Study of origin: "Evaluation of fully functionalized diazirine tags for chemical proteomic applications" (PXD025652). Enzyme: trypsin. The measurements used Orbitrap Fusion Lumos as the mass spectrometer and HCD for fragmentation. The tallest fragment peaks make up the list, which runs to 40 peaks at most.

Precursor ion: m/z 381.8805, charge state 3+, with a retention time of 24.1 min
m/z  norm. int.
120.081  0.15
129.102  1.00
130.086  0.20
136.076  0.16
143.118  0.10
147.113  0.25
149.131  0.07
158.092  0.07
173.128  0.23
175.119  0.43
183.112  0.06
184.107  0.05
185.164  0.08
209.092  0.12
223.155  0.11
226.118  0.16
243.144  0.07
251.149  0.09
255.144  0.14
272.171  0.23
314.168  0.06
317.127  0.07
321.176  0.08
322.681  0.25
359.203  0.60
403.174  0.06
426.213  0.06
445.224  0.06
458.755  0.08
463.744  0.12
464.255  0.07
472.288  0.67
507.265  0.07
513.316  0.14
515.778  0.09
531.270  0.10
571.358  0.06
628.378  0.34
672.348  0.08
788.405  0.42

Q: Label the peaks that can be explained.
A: {"158.092": "y1-NH3", "175.119": "y1", "243.144": "int NK", "255.144": "y2-NH3", "272.171": "y2", "317.127": "int C[Carbamidomethyl]GV", "359.203": "y3", "403.174": "int NKC[Carbamidomethyl]", "445.224": "int KC[Carbamidomethyl]GV", "458.755": "y8++", "472.288": "y4", "507.265": "y9-NH3++", "515.778": "y9++", "571.358": "y5", "628.378": "y6", "672.348": "b6", "788.405": "y7"}

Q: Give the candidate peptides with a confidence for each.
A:
#1 LNKC[Carbamidomethyl]GVISPR (99%)

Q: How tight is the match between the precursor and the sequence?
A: Since the calculated m/z is 381.8816, the error works out to -2.9 ppm.

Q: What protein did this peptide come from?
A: Small ribosomal subunit protein uS8 (RPS15A, P62244), residues 69 to 78.

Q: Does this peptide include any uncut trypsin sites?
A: 1 in total, after K3.